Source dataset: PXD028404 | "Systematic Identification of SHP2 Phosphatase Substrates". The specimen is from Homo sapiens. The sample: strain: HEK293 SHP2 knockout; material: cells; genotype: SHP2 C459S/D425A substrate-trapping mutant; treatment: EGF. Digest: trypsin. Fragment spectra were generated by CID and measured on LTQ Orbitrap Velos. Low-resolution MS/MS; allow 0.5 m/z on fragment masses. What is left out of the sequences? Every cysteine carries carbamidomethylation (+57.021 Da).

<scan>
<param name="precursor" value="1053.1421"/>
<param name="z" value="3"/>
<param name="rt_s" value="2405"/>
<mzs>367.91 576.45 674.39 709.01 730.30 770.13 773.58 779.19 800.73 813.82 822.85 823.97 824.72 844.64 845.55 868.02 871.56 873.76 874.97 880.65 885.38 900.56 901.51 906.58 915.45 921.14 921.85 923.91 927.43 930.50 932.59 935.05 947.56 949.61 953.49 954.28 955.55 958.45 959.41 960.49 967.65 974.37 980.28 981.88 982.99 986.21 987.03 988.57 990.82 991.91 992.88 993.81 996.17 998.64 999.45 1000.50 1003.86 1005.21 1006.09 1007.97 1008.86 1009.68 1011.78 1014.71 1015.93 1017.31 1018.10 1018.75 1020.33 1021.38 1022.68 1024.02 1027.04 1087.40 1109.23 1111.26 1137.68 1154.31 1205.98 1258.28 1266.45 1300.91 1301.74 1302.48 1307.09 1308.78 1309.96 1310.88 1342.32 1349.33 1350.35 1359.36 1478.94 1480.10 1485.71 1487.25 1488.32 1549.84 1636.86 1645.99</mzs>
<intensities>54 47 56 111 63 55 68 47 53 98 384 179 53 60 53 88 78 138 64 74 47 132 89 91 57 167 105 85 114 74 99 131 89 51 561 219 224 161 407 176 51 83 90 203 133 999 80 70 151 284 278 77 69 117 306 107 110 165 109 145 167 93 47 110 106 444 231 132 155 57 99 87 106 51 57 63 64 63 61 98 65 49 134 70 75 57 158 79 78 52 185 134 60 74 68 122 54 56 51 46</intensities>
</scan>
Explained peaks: 773.58: y7+, 844.64: y8+ +A, 822.85: y16++, 923.91: y18++ +SD, 1005.21: y19++ +Y, 1487.25: y27++, 991.91: y27+++, 1014.71: b18++, 953.49: y26-H2O+++, 1008.86: b19-H3PO4++, 873.76: y24+++ or y25-H3PO4+++, 959.41: y26+++ or y27-H3PO4+++, 1309.96: y24++ or y25-H3PO4++
Peptide: IAPCPS[+79.9663]QDSLYSDPLDSTSAQAGEGVQRK, probability 0.45; or IAPCPSQDS[+79.9663]LYSDPLDSTSAQAGEGVQRK, probability 0.30; or IAPCPSQDSLY[+79.9663]SDPLDSTSAQAGEGVQRK, probability 0.10; or something else, probability 0.15
Same sequence; the site is what is uncertain.